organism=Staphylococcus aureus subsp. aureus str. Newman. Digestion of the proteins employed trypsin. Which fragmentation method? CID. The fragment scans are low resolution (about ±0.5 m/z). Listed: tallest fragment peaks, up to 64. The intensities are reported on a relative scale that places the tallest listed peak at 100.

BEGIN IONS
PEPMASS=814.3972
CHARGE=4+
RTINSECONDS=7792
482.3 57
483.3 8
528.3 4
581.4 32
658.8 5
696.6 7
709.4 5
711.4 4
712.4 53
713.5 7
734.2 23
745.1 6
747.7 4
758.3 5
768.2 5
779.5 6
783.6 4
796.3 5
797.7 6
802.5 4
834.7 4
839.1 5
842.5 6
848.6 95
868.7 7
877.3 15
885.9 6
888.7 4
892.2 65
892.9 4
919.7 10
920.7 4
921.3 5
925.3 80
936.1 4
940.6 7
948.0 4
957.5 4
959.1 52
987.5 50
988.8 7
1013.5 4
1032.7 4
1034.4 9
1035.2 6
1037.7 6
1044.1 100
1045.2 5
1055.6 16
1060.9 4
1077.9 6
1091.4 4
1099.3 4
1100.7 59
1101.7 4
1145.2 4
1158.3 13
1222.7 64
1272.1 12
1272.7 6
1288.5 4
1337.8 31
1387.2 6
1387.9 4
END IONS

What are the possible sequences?
DTDR[Label:13C(6)15N(4)]DNFLTAEEAK[Label:13C(6)15N(2)]EYGLIDEVMVPETK[Label:13C(6)15N(2)]
Posterior probability: 0.99

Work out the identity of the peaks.
y4 482.3, y4 13C 483.3, y9^2 528.3, y5 581.4, y6 712.4, y6 13C 713.5, b19^3 734.2, b22^3 848.6, b15^2 877.3, b23^3 892.2, y16^2 919.7, b24^3 925.3, y8 940.6, b16^2 959.1, b8 or b17^2 987.5, b27^3 1034.4, b18^2 1044.1, y9 1055.6, b19^2 1100.7, b20^2 1158.3, b21^2 1222.7, b22^2 1272.1, b11 1288.5, b23^2 1337.8, b24^2 1387.2

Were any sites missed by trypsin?
It has none.